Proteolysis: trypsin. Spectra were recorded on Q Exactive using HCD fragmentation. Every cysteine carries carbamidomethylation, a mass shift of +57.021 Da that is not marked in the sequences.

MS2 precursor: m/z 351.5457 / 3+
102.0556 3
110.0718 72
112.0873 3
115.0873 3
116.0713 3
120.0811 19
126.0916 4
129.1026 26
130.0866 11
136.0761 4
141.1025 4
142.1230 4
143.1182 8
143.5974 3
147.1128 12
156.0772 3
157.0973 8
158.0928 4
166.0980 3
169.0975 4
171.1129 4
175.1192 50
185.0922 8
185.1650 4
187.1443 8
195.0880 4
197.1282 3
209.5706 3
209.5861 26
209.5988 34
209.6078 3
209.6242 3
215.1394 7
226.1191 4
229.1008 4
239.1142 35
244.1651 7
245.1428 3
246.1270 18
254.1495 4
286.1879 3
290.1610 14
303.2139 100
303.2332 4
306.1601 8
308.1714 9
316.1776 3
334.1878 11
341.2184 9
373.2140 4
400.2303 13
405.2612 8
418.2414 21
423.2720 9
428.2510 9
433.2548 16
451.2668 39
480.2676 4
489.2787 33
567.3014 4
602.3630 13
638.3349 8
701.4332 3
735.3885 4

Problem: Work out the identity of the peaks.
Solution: 110.0718 = imm(H); 112.0873 = imm(R-NH3); 143.5974 = y2-NH3++; 158.0928 = y1-NH3; 175.1192 = y1; 187.1443 = TL-CO internal; 197.1282 = TL-H2O internal; 209.6242 = y3++; 215.1394 = TL internal; 239.1142 = b2; 245.1428 = y4++; 286.1879 = y2-NH3; 303.2139 = y2; 334.1878 = b3-H2O; 400.2303 = y3-H2O; 418.2414 = y3; 423.2720 = a4; 428.2510 = IADK internal; 433.2548 = b4-H2O; 451.2668 = b4; 489.2787 = y4; 602.3630 = y5; 701.4332 = y6

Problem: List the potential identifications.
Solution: HTLVIADKR, high, 99%

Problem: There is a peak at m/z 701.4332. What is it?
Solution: m/z 701.4332 is due to y6, that is, the last 6 residues (VIADKR), charge 1+.